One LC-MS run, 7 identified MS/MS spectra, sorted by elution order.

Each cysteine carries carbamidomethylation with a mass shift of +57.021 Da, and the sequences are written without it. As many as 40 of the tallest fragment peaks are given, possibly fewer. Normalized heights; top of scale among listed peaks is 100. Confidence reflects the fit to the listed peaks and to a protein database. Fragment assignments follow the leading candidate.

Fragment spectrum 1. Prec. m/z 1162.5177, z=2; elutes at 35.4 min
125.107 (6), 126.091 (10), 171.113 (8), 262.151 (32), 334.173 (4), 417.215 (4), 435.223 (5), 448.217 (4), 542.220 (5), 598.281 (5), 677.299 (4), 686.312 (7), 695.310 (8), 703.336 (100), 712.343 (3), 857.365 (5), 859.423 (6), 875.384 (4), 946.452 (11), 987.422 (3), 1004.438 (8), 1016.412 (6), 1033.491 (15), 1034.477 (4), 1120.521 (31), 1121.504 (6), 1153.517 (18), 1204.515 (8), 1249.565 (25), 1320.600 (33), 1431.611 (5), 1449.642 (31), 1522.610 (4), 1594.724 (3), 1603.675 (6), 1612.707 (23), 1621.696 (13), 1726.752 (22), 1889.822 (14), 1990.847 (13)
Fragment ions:
y(2) +SR 262.151
y(4) +AD 448.217
y(7) +PGT 703.336
y(9) +GV 859.423
y(10) +S 946.452
y(11) +S 1033.491
y(12) +S 1120.521
y(13) +E 1249.565
y(14) +A 1320.600
y(15) +E 1449.642
y(16) +Y 1612.707
y(17) +N 1726.752
y(18) +Y 1889.822
y(19) +T 1990.847
b(1) +(+42.01)-K 171.113
b(2) +Y 334.173
b(3) +T 435.223
b(4) +Y 598.281
b(6) +NY 875.384
b(7) +E 1004.438
b(9) +AE 1204.515
b(14) 1621.696
y(7)-NH3 686.312
b(3)-H2O 417.215
b(5)-NH3 695.310
b(14)-H2O 1603.675
prec-H2O 2+ 1153.517
internal YTYN 542.220
Match: (+42.01)-KYTYNYEAESSSGVPGTADSR (secure)

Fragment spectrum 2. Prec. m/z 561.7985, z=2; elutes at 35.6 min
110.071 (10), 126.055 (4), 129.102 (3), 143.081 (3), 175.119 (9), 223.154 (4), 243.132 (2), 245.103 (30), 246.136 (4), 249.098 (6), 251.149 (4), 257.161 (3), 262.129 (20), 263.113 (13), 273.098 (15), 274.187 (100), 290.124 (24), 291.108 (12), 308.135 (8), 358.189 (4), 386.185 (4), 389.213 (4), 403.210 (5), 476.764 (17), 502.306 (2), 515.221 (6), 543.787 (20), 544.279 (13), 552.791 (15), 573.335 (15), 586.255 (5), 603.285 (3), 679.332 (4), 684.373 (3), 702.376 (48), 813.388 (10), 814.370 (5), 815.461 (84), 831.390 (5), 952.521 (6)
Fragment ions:
y(1) +R 175.119
y(2) +V 274.187
y(3) +D 389.213
y(5) +AI 573.335
y(6) +E 702.376
y(7) +I 815.461
y(8) +H 952.521
y(8) 2+ 476.764
b(2) +(+42.01)-QH 308.135
y(2)-NH3 257.161
y(6)-H2O 684.373
b(2)-H2O 290.124
b(2)-NH3 291.108
b(3)-H2O 403.210
b(5)-H2O 603.285
b(7)-H2O 831.390
a(1) 143.081
prec-H2O 2+ 552.791
internal HI-CO 223.154
internal IE 243.132
internal HI 251.149
imm(H) 110.071
Match: (+42.01)-QHIEAIDVR (secure)

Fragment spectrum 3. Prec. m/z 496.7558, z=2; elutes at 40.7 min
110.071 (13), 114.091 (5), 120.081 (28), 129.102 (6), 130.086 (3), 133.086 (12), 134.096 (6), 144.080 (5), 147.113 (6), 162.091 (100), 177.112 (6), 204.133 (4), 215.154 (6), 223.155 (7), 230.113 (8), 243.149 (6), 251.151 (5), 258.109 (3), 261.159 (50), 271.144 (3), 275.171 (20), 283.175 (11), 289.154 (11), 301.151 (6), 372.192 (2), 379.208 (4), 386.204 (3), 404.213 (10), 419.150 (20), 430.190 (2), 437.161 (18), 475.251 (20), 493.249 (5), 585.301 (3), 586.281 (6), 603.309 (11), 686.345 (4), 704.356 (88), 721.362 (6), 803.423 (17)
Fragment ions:
y(1) +K 147.113
y(3) +GA 275.171
y(4) +E 404.213
y(5) +A 475.251
y(6) +Q 603.309
y(7) +T 704.356
y(8) +V 803.423
b(2) +(+42.01)-FV 289.154
y(1)-H2O 129.102
y(1)-NH3 130.086
y(4)-H2O 386.204
y(6)-H2O 585.301
y(6)-NH3 586.281
y(7)-H2O 686.345
b(2)-H2O 271.144
b(3)-H2O 372.192
a(1) 162.091
a(2) 261.159
internal TQ 230.113
internal AEG 258.109
internal TQA 301.151
internal TQAE 430.190
imm(F) 120.081
Match: (+42.01)-FVTQAEGAK (secure)

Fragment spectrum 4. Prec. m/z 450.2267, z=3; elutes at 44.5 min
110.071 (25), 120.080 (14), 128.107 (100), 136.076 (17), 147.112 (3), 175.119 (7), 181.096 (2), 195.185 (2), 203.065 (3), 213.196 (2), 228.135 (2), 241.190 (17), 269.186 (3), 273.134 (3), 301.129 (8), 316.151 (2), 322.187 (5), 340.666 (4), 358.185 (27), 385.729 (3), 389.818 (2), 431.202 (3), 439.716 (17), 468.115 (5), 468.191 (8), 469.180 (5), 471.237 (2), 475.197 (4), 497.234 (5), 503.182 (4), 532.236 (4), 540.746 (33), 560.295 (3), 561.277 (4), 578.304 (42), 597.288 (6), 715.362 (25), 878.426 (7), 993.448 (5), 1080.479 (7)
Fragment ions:
y(1) +R 175.119
y(2) +F 322.187
y(4) +QQ 578.304
y(5) +H 715.362
y(5) 2+ 358.185
y(6) +Y 878.426
y(6) 2+ 439.716
y(7) +D 993.448
y(7) 2+ 497.234
y(8) +S 1080.479
y(8) 2+ 540.746
y(9) 2+ +I 597.288
b(2) +(+42.01)-II 269.186
y(4)-H2O 560.295
y(4)-NH3 561.277
y(6)-NH3 2+ 431.202
y(8)-NH3 2+ 532.236
a(1) 128.107
a(2) 241.190
internal SD 203.065
internal YH-CO 273.134
internal YH 301.129
internal ISD 316.151
imm(H) 110.071
imm(F) 120.080
imm(Y) 136.076
Match: (+42.01)-IISDYHQQFR (secure)

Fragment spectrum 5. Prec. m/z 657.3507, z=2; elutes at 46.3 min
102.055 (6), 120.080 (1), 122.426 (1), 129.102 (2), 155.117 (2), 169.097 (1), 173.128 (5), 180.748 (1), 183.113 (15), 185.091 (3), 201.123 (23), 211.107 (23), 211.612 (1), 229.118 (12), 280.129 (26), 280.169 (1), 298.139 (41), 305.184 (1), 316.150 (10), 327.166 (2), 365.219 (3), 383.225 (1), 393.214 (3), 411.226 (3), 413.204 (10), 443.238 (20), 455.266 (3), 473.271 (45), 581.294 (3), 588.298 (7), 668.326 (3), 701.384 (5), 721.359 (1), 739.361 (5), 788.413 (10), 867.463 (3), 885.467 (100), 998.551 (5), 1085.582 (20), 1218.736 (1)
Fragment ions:
y(3) +SAK 305.184
y(5) +PA 473.271
y(6) +D 588.298
y(7) +L 701.384
y(8) +S 788.413
y(9) +P 885.467
y(9) 2+ 443.238
y(10) +L 998.551
y(11) +S 1085.582
b(2) +(+42.01)-SV 229.118
b(3) +S 316.150
y(1)-H2O 129.102
y(5)-H2O 455.266
y(9)-H2O 867.463
b(2)-H2O 211.107
b(3)-H2O 298.139
b(4)-H2O 411.226
a(1) 102.055
a(2) 201.123
internal PA 169.097
internal PS 185.091
internal PASA 327.166
internal PSLD 413.204
internal PSLDPA 581.294
Match: (+42.01)-SVSLPSLDPASAK (secure)

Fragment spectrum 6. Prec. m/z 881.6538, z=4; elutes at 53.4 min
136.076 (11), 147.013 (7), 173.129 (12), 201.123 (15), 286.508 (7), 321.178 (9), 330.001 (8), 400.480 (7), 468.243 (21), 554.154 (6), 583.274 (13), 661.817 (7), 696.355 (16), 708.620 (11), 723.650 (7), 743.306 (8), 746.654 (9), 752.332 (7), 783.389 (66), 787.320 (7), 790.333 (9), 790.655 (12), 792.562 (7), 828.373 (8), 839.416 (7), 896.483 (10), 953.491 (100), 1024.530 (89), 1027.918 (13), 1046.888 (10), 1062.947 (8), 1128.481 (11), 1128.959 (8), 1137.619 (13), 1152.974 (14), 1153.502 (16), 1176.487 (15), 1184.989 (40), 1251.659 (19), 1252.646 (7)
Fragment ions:
y(3) +SSK 321.178
y(4) +F 468.243
y(5) +D 583.274
y(6) +L 696.355
y(7) +S 783.389
y(8) +L 896.483
y(9) +G 953.491
y(10) +A 1024.530
y(11) +I 1137.619
y(12) +N 1251.659
b(2) +LS 201.123
b(18)-H2O 2+ 1027.918
b(20)-NH3 2+ 1128.481
b(21)-H2O 2+ 1184.989
a(2) 173.129
imm(Y) 136.076
Match: LSNDMMGSYAEMKFDHTNSLNIAGLSLDFSSK (probable)

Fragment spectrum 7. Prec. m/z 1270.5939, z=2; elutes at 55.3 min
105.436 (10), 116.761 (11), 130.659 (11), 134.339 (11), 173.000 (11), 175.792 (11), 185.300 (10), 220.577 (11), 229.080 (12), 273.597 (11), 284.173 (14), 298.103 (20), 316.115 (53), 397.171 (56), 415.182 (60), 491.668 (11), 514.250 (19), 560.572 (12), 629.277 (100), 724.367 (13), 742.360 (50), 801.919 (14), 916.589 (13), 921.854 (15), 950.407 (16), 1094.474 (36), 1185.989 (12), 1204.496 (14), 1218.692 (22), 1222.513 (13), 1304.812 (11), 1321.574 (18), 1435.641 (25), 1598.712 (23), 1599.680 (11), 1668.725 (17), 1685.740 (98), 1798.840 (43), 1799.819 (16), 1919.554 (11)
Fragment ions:
y(2) +HK 284.173
y(8) 950.407
y(10) +GS 1094.474
y(11) +Q 1222.513
y(13) +NV 1435.641
y(14) +Y 1598.712
y(15) +S 1685.740
y(16) +L 1798.840
b(2) +(+42.01)-AD 229.080
b(3) +S 316.115
b(4) +V 415.182
b(5) +V 514.250
b(6) +D 629.277
b(7) +L 742.360
y(15)-NH3 1668.725
b(3)-H2O 298.103
b(4)-H2O 397.171
Match: (+42.01)-ADSVVDLLSYNVQGSGETTYDHK (secure)

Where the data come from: This one is from Homo sapiens. Peptides were produced with trypsin as the protease. Fragmented by HCD.